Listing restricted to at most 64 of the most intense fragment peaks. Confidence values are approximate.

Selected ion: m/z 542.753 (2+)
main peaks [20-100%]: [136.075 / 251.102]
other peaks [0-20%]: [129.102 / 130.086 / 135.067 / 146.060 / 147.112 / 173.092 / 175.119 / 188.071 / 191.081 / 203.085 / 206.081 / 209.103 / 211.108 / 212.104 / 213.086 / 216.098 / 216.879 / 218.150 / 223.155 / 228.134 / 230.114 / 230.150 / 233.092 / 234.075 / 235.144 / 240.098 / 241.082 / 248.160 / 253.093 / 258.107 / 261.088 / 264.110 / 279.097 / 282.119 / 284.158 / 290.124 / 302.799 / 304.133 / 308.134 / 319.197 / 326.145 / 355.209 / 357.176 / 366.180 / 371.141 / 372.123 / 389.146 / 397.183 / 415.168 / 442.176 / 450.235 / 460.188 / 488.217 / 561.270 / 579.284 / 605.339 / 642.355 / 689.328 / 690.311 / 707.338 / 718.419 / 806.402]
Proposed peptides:
  DYVQEMATK: firm
Modified residues: none
Elemental formula: C46H73N11O17S
Calculated mass: 1083.4907 Da
Protein: Leucine--tRNA ligase (leuS, B4EV14)
Position in protein: 823-831
Organism: Proteus mirabilis
Neutral mass: 1083.491 Da
Residues the ladder does not order: D1-Y2
Peak annotations: 129.102: y(1)-18, 130.086: y(1)-17, 136.075: Imm-Y, 147.112: y(1), 173.092: int AT, 203.085: int MA, 228.134: int VQ, 230.114: int QE-28, 230.150: y(2)-18, 240.098: int QE-18, 248.160: y(2), 251.102: a(2), 258.107: int QE, 261.088: b(2)-18, 279.097: b(2), 304.133: int MAT, 319.197: y(3), 357.176: int VQE, 389.146: int QEM, 450.235: y(4), 460.188: int QEMA, 488.217: b(4)-18, 561.270: y(5)-18, 579.284: y(5), 689.328: y(6)-18, 690.311: y(6)-17, 707.338: y(6), 806.402: y(7)

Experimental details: The study's record names Candida albicans and Proteus mirabilis HI4320. Recorded for this sample: strain: HI4320; medium: KBM cell culture medium; treatment: none (unconditioned medium); time: 5 h. Digested with trypsin. MS instrument: Q Exactive HF.